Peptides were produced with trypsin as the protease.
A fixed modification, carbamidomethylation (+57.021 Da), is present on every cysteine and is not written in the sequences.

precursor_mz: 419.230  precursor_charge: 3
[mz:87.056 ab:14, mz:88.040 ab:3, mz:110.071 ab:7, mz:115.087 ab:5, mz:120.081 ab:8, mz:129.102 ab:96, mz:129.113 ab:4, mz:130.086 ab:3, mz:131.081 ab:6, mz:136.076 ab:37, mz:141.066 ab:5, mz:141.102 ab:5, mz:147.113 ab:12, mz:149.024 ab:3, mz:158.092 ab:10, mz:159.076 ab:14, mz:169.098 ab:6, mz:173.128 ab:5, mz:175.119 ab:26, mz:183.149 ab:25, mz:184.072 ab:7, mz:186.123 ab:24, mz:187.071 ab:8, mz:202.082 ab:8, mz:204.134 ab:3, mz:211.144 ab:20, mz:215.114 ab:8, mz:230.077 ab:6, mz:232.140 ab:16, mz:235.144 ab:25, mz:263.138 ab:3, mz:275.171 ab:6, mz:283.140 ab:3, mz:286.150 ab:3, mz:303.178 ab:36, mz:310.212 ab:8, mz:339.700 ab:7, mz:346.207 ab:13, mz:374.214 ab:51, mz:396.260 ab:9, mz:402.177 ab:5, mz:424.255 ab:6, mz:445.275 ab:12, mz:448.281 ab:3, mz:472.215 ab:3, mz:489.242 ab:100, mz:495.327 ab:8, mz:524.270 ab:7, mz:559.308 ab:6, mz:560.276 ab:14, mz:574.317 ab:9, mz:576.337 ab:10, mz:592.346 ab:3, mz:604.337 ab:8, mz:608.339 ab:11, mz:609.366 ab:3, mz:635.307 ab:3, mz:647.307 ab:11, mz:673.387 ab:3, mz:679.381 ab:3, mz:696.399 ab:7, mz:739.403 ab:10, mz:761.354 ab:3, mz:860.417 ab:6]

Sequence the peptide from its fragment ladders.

With m/z 419.230 and charge 3+, the precursor has a neutral mass of 1254.668 Da.

The y-ion series, read from the C-terminus, with a start of 19.018 (water plus a proton):
y1 175.119: +156.101 = R
y2 232.140: +57.021 = G
y3 303.178: +71.038 = A
y4 374.214: +71.036 = A
y5 489.242: +115.028 = D
y6 560.276: +71.034 = A
y7 647.307: +87.031 = S
y8 761.354: +114.047 = N
y9 860.417: +99.063 = V
Remainder from the last y ion to MH+: 395.26 = a gap, not read here

b ions in order from the N-terminus, measured from a proton (1.007):
b2 186.123: +185.116 = a gap, perhaps G + K
b4 396.260: +210.137 = a gap, perhaps L/I + P
b5 495.327: +99.067 = V
b6 609.366: +114.039 = N
b7 696.399: +87.033 = S

Together the steps give [185.116][210.137]VNSADAAGR, with each open stretch written as its mass.

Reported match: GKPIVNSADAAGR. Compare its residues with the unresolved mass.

185.116: GK, 185.116 by calculation
210.137: PI, 210.137 by calculation
Calculated mass 1254.668 Da; observed 1254.668 Da.

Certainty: very strong
Fragment matches: 489.242 y5 | 374.214 y4 | 303.178 y3 | 175.119 y1 | 183.149 internal PI-CO | 186.123 b2 | 211.144 internal PI | 232.140 y2 | 87.056 Imm-N | 560.276 y6 | 159.076 internal SA | 647.307 y7 | 158.092 y1-NH3 | 396.260 b4 | 187.071 internal AD | 215.114 y2-NH3 | 495.327 b5 | 202.082 internal NS | 310.212 internal PIV | 339.700 b7-H2O 2+ | 696.399 b7 | 184.072 internal NS-H2O | 860.417 y9 | 131.081 internal SA-CO | 424.255 internal PIVN | 169.098 b2-NH3 | 141.066 internal SA-H2O | 129.113 Imm-R | 286.150 y3-NH3 | 679.381 b7-NH3 | 609.366 b6 | 761.354 y8 | 88.040 Imm-D | 472.215 y5-NH3 | 592.346 b6-NH3